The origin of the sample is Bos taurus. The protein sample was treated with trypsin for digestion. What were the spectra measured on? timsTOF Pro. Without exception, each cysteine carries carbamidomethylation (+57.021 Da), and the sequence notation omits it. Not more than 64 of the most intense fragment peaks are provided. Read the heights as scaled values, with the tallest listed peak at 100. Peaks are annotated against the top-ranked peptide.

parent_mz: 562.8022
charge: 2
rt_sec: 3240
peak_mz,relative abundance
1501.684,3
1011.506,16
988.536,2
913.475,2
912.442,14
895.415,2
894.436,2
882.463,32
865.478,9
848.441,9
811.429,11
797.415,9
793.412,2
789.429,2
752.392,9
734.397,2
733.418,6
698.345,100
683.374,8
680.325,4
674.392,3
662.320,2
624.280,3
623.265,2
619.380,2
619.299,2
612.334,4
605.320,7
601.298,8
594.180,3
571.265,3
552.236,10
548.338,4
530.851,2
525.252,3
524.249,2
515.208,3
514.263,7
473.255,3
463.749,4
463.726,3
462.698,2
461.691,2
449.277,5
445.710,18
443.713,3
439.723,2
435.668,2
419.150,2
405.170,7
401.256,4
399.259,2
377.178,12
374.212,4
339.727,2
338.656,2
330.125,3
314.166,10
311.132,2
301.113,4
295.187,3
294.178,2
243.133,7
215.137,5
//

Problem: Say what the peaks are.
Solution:
294.178,y2
514.263,y4
601.298,y5
698.345,y6
811.429,y7
882.463,y8
1011.506,y9
243.133,b2
314.166,b3
680.325,y6-H2O
793.412,y7-H2O
215.137,a2

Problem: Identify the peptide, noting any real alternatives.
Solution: IEAIPSGYFK, 0.99

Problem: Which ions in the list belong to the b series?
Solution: b2 and b3.

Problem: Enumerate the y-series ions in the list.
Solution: y2, y4, y5, y6, y7, y8 and y9.